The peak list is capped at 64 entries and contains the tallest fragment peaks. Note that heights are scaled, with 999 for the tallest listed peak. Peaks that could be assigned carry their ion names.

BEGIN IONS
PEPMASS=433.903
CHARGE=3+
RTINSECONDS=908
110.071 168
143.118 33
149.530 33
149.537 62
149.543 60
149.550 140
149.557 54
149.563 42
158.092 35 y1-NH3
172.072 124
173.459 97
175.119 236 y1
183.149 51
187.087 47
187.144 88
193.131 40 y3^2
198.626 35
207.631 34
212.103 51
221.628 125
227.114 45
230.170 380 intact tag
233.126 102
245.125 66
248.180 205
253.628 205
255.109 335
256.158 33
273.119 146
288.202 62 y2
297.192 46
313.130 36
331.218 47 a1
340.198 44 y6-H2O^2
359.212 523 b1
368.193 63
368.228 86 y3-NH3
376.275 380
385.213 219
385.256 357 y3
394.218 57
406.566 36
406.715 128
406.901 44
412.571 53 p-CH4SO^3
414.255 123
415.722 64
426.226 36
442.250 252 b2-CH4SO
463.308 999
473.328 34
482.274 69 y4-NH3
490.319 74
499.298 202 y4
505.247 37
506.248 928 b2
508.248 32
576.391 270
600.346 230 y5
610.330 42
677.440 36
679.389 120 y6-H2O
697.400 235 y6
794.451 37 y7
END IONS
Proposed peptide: [TMT6plex]-EM[Oxidation]PPTNPIR
Estimated probability: 0.99
Explained intensity: 43%
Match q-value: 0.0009
Neutral mass: 1298.687 Da

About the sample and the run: The analysed material came from Homo sapiens. Conditions of this sample: material: sperm from semen; clinical group: normal. The digest was prepared with trypsin. MS instrument: Orbitrap Fusion | fragmentation: HCD.